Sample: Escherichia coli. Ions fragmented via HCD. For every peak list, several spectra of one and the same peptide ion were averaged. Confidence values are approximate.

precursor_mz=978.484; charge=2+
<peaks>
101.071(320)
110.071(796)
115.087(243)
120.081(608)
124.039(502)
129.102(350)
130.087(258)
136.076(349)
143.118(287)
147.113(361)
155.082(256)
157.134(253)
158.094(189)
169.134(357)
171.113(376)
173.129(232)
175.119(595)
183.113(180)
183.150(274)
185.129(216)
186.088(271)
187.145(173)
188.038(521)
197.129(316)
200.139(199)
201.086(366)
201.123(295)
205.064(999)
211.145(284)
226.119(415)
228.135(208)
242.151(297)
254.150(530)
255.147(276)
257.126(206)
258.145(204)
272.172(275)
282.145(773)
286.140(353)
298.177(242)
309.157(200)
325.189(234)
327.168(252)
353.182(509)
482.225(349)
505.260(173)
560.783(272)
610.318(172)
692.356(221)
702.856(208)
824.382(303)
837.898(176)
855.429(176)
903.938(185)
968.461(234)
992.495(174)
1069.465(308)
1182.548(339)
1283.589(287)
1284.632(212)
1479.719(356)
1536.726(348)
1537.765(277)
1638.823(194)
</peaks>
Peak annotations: [(175.119, "y1 +R"), (272.172, "y2 +P"), (692.356, "y5 +WSF"), (1284.632, "y9"), (1638.823, "y13"), (205.064, "b2 +GM[Oxidation]"), (158.094, "y1-NH3"), (255.147, "y2-NH3"), (254.150, "b3-CH4SO"), (120.081, "imm. F")]
Best match: GM[Oxidation]LTGPVTILC[Hex]WSFPR (0.90)
Mods: oxidation on M2 and a hexose on C11
Intensity explained: 20%
Bond coverage: 6 of 15
Source protein: 5-methyltetrahydropteroyltriglutamate--homocysteine methyltransferase (metE, P25665)
Taxon: Escherichia coli
Order not shown by the fragments: G1-M2, T4-V7, T8-C11, W12-F14